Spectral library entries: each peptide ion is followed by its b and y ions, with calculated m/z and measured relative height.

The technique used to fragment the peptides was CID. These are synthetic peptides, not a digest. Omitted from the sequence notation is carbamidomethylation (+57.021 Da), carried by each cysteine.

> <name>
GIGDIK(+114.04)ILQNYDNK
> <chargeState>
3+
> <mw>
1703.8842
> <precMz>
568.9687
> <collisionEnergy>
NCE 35
  peak_mz     Abund       Ion
=============================
  171.113        20        b2
  261.156        20        y2
  343.161        10        b4
  376.183        10        y3
  391.177        20      y6^2
  447.719        40      y7^2
  456.245        40        b5
  462.779        20      b8^2
  504.261        40      y8^2
  526.809        20      b9^2
  539.246        20        y4
  625.330        70      y9^2
  653.289        60        y5
  665.362        10     b11^2
  681.872        40     y10^2
  698.383        20        b6
  722.875        20     b12^2
  739.386        40     y11^2
  767.897      1000     y12^2
  781.348        60        y6
  811.467        30        b7
  894.432        10        y7
  924.551        10        b8

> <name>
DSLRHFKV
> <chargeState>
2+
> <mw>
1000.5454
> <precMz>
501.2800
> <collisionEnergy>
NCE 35
  peak_mz     Abund       Ion
=============================
  246.181        50        y2
  378.693        20      b6^2
  393.250        50        y3
  400.250        20      y6^2
  442.741      1000      b7^2
  443.767       320      y7^2
  472.251        50        b4
  530.309        20        y4
  609.310       130        b5
  686.410        10        y5
  756.379       200        b6

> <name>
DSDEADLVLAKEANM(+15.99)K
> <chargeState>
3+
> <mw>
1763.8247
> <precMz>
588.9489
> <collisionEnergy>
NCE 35
  peak_mz     Abund       Ion
=============================
  203.066        70        b2
  318.093        30        b3
  368.687        10      y6^2
  404.205        20      y7^2
  447.136        40        b4
  460.747        80      y8^2
  479.228        20        y4
  510.281        60      y9^2
  518.173        50        b5
  566.823        90     y10^2
  579.288        10     b11^2
  608.271        20        y5
  624.337       250     y11^2
  633.200        20        b6
  659.855       300     y12^2
  679.328        10     b13^2
  724.377       180     y13^2
  736.366        10        y6
  746.284        20        b7
  781.890      1000     y14^2
  807.403        20        y7
  809.867        10     b15^2
  845.352        10        b8

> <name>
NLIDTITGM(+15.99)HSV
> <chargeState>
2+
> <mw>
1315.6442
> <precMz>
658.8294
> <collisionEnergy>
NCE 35
  peak_mz     Abund       Ion
=============================
  228.134       180        b2
  324.145        50      y6^2
  341.218       470        b3
  342.177       130        y3
  456.245       120        b4
  489.213        60        y4
  545.266       200     y10^2
  546.234       550        y5
  557.293       160        b5
  600.290       200     b11^2
  601.808        80     y11^2
  647.282       570        y6
  670.377        90        b6
  760.366       170        y7
  771.425       190        b7
  828.446        20        b8
  861.413       270        y8
  975.482        40        b9
  976.440      1000        y9
 1089.525       570       y10
 1112.541        20       b10

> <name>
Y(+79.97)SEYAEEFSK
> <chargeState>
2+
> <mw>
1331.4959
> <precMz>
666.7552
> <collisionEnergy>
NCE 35
  peak_mz     Abund       Ion
=============================
  234.145        90        y2
  331.069       730        b2
  355.671        10      y6^2
  381.213       250        y3
  460.112       170        b3
  501.724        20      y8^2
  510.256       500        y4
  545.240        40      y9^2
  623.175       380        b4
  639.298       730        y5
  694.212       330        b5
  710.336      1000        y6
  823.255       280        b6
  873.399       950        y7
  952.297       210        b7
 1002.441       400        y8
 1089.474        70        y9
 1099.366       190        b8
 1186.398        90        b9

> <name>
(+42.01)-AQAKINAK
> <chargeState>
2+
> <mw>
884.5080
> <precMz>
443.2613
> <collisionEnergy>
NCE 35
  peak_mz     Abund       Ion
=============================
  147.113       100        y1
  218.150       130        y2
  242.114       610        b2
  287.190        10      y5^2
  313.151       270        b3
  322.708        80      y6^2
  332.193       260        y3
  334.690        50      b6^2
  370.208       220      b7^2
  386.737       450      y7^2
  445.277        10        y4
  554.330       170        b5
  573.372       600        y5
  644.409      1000        y6
  668.373       110        b6
  739.410       100        b7
  772.468        60        y7

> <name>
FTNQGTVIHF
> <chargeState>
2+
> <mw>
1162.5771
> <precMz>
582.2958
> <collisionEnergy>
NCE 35
  peak_mz     Abund       Ion
=============================
  166.086        71        y1
  249.123       129        b2
  303.145       186        y2
  363.166        43        b3
  401.216        29      y7^2
  416.229       143        y3
  458.238       314      y8^2
  491.225       486        b4
  499.756      1000      b9^2
  508.762       314      y9^2
  515.298       271        y4
  548.246        43        b5
  616.345       114        y5
  649.294        43        b6
  673.367       557        y6
  748.362        29        b7
  801.425       100        y7
  861.446        57        b8
  915.468       400        y8
  998.505       157        b9
 1016.516        43        y9

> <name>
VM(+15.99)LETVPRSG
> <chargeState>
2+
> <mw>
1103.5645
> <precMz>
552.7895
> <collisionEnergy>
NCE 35
  peak_mz     Abund       Ion
=============================
  247.111       270        b2
  319.172        30        y3
  360.195       120        b3
  416.225      1000        y4
  471.758        70      b8^2
  489.238       180        b4
  503.255       120      y9^2
  515.294       270        y5
  590.285        80        b5
  616.341       410        y6
  689.354       330        b6
  745.384       340        y7
  858.468       870        y8

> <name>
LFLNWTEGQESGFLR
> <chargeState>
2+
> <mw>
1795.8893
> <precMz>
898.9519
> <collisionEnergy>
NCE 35
  peak_mz     Abund       Ion
=============================
  261.160        30        b2
  288.203        40        y2
  374.244        40        b3
  418.717        50      y7^2
  435.271        50        y3
  447.227        20      y8^2
  488.287       160        b4
  492.293       180        y4
  562.273        20     y10^2
  579.325       360        y5
  655.312        80     y11^2
  674.366       190        b5
  708.367       290        y6
  712.334       100     y12^2
  768.876       360     y13^2
  775.414        90        b6
  836.426       150        y7
  842.410       120     y14^2
  893.448       430        y8
  904.456        20        b7
  961.478        40        b8
 1022.490       510        y9
 1089.536       120        b9
 1123.538      1000       y10
 1218.579       160       b10
 1305.611        80       b11
 1309.617       370       y11
 1362.632        40       b12
 1423.660       280       y12
 1509.701        80       b13
 1536.744        60       y13
 1622.785        70       b14